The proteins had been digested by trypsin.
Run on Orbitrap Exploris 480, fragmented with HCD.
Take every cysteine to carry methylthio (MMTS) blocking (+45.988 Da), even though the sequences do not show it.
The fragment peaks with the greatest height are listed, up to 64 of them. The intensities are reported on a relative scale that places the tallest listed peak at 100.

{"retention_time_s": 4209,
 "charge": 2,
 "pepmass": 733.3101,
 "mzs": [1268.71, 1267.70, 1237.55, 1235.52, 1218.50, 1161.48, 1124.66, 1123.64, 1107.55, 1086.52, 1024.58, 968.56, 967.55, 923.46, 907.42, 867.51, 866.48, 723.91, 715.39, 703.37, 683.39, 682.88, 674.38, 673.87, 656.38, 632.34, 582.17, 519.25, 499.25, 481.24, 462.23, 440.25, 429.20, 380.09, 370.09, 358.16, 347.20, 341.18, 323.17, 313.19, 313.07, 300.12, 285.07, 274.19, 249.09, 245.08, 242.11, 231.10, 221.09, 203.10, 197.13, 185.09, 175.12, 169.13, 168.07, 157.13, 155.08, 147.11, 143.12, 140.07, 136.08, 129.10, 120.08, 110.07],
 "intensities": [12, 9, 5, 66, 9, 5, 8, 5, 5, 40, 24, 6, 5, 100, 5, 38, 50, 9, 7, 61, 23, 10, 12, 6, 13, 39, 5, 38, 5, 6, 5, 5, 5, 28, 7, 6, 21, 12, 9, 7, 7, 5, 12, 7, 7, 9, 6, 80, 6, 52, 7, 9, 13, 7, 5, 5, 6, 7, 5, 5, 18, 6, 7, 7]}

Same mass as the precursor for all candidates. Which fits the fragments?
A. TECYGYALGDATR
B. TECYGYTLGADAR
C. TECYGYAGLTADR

A = TECYGYALGDATR.

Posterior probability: 99%
Identified fragments: [(136.08, "imm(Y)"), (175.12, "y1"), (203.10, "a2"), (221.09, "int(YG)"), (231.10, "b2"), (285.07, "int(CY-28)"), (313.07, "int(CY)"), (347.20, "y3"), (370.09, "int(CYG)"), (380.09, "b3"), (462.23, "y4"), (519.25, "y5"), (582.17, "b5-18"), (632.34, "y6"), (703.37, "y7"), (923.46, "y9"), (1086.52, "y10"), (1218.50, "y11-17"), (1235.52, "y11")]